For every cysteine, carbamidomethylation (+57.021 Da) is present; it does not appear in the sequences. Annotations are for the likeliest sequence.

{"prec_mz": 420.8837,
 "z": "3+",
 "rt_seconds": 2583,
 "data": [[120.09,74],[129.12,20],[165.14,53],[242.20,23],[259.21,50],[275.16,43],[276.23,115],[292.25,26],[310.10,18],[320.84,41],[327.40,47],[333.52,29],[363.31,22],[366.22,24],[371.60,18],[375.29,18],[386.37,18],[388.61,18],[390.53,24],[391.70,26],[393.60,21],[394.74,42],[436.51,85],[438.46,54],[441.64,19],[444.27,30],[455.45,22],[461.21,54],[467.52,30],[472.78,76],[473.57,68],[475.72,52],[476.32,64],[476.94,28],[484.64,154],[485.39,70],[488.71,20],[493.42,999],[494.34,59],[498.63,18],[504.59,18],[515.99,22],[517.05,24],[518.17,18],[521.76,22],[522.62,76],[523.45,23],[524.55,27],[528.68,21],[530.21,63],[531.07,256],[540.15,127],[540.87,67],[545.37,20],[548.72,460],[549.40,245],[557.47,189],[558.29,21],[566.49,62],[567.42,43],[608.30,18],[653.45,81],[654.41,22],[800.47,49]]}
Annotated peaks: 259.21 = b2-NH3 | 276.23 = b2 | 327.40 = y5 2+ | 436.51 = y7 2+ | 438.46 = y3 | 444.27 = b4-NH3 | 461.21 = b4 | 493.42 = y8 2+ | 557.47 = y9 2+ | 566.49 = y4 | 608.30 = b5 | 653.45 = y5 | 654.41 = y5 isotope | 800.47 = y6
Rank 1: FQNAFSQYKK
Estimated confidence: confident, 99%
Modified residues: none
Chemical formula: C59H85N15O16
Monoisotopic mass: 1259.6299 Da
Explained intensity: 40%
Backbone bonds with an ion: 7 of 9

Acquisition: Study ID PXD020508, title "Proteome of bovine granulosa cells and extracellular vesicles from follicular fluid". The biological material was derived from Bos taurus. Conditions of this sample: material: follicular fluid extracellular vesicles; setting: small antral follicles 3-6 mm; extract: SDS-PAGE 10 bands, in-gel trypsin digest. Protein cleavage by trypsin. Instrument = LTQ Orbitrap Velos. Low-resolution MS/MS; allow 0.5 m/z on fragment masses.